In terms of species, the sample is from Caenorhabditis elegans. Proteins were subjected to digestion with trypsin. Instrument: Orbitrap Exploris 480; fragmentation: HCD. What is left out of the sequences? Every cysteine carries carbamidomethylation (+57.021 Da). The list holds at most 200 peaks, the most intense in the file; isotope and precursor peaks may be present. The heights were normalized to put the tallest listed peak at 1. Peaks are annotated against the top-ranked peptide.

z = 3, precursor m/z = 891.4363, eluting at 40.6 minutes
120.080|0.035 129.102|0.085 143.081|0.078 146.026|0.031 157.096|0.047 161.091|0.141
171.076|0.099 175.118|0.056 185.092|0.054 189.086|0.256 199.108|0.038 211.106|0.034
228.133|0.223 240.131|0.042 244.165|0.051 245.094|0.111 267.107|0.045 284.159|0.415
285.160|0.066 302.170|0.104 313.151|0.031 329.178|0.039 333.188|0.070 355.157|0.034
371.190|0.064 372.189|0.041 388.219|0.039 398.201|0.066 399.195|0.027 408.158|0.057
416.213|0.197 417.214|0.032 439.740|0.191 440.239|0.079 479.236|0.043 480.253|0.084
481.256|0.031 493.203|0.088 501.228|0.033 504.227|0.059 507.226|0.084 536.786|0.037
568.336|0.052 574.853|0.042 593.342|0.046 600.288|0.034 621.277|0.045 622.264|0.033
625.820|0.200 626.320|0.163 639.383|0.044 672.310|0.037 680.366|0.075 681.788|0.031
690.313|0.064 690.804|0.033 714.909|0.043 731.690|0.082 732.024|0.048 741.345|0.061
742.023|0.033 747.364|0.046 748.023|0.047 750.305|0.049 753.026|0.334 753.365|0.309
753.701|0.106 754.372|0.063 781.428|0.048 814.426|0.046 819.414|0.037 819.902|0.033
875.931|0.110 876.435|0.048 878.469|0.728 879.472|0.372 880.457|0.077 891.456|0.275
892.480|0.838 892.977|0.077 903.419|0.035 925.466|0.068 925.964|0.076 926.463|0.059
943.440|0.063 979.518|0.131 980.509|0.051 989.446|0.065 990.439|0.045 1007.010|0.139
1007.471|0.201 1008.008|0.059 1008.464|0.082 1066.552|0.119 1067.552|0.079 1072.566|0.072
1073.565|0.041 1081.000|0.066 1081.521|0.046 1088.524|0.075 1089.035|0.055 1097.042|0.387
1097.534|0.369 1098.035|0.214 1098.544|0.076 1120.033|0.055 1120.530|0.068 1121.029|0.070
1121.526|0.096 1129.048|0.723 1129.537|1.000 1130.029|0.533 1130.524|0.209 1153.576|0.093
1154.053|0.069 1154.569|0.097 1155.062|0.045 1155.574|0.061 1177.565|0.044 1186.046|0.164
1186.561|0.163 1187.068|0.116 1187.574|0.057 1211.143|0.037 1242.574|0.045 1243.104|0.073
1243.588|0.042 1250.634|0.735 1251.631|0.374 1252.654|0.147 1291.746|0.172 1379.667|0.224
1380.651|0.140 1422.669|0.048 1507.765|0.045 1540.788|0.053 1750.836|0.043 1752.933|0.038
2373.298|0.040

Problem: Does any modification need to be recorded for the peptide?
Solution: Yes, namely oxidation on M6.

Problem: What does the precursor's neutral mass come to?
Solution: First m/z − 1.00728, then × 3: 2671.287 Da.

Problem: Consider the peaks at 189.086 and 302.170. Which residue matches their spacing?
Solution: The residue matching the gap of 113.084 is leucine or isoleucine (L/I), residue mass 113.084.

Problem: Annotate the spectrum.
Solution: 175.118 y1; 333.188 y3; 480.253 y4; 593.342 y5; 680.366 y6; 781.428 y7; 878.469 y8; 439.740 y8^2; 979.518 y9; 1066.552 y10; 1153.576 y11; 1250.634 y12; 625.820 y12^2; 1379.667 y13; 1507.765 y14; 1750.836 y16; 875.931 y16^2; 925.466 y17^2; 1007.010 y18^2; 1129.048 y20^2; 1186.046 y21^2; 189.086 b2; 302.170 b3; 416.213 b4; 1422.669 b12; 1097.042 b20^2; 1120.033 y20-H2O^2; 1177.565 y21-NH3^2; 171.076 b2-H2O; 284.159 b3-H2O; 398.201 b4-H2O; 1088.524 b20-NH3^2; 161.091 a2; 388.219 a4; 157.096 int. PS-CO; 185.092 int. PS; 199.108 int. TP; 228.133 int. LN; 245.094 int. PM[Oxidation]; 329.178 int. TLN; 372.189 int. NEK; 408.158 int. PM[Oxidation]Y; 501.228 int. NEKE; 507.226 int. PM[Oxidation]YV; 750.305 int. PM[Oxidation]YVNE; 120.080 imm(F); 285.160 b3-H2O M+1; 417.214 b4 M+1; 440.239 y8^2 M+1; 481.256 y4 M+1; 626.320 y12^2 M+1; 876.435 y16^2 M+1; 879.472 y8 M+1; 925.964 y17^2 M+1; 926.463 y17^2 M+2; 1067.552 y10 M+1; 1089.035 b20-NH3^2 M+1; 1097.534 b20^2 M+1; 1098.035 b20^2 M+2; 1098.544 b20^2 M+3; 1120.530 y20-H2O^2 M+1; 1121.029 y20-H2O^2 M+2; 1121.526 y20-H2O^2 M+3; 1154.569 y11 M+1; 1155.574 y11 M+2; 1251.631 y12 M+1

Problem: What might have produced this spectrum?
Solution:
1. STLNPM[Oxidation]YVNEKEPSSTPTSLFGTR 99%

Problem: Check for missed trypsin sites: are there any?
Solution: The count is 1, after K11.

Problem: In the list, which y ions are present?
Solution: y1, y3, y4, y5, y6, y7, y8, y9, y10, y11, y12, y13, y14, y16, y17, y18, y20 and y21.